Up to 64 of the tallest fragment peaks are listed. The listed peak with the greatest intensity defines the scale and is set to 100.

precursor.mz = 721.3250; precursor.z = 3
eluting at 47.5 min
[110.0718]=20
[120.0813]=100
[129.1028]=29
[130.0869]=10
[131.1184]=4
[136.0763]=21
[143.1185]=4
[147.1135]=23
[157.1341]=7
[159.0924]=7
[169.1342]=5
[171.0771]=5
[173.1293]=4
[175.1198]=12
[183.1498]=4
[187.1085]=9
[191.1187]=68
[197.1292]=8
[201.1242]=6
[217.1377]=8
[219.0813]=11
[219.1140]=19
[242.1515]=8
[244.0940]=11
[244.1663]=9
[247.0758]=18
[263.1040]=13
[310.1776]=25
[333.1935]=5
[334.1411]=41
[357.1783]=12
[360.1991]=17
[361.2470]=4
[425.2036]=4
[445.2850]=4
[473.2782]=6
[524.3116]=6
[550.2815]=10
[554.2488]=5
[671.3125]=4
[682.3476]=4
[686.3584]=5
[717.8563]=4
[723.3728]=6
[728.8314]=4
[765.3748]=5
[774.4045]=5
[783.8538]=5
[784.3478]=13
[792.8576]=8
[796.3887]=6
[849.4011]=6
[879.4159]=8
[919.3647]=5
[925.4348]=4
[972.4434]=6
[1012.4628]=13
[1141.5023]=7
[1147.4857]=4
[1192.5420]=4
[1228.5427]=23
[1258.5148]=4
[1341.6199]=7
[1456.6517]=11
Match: AFDMIQDLSESENKEDYK
Reliability: secure
Also possible: n/a
Mods: none
Calculated monoisotopic mass: 2160.9521 Da
Backbone bonds with an ion: 16 of 17
Matched peaks: F immonium at 120.08, a2 at 191.12, b3 at 334.14, y1-H2O at 129.10, y2 at 310.18, y1 at 147.11, y10 at 1228.54, Y immonium at 136.08, b2 at 219.11, int DM at 247.08, y13-NH3²⁺ at 784.35, int FD at 263.10, y8 at 1012.46, int IQD at 357.18, int DM-CO at 219.08, y12 at 1456.65, int QD at 244.09, y1-NH3 at 130.09, y13²⁺ at 792.86, int IQ at 242.15, y9 at 1141.50, y11 at 1341.62, int LS at 201.12, y6 at 796.39, y14²⁺ at 849.40, y16²⁺ at 972.44, y13-H2O²⁺ at 783.85, y4 at 554.25, y11²⁺ at 671.31, y7 at 925.43, int LS-CO at 173.13, y12²⁺ at 728.83, y5 at 682.35, y3 at 425.20

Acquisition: The digesting enzyme was trypsin. Precursor fragmentation: HCD.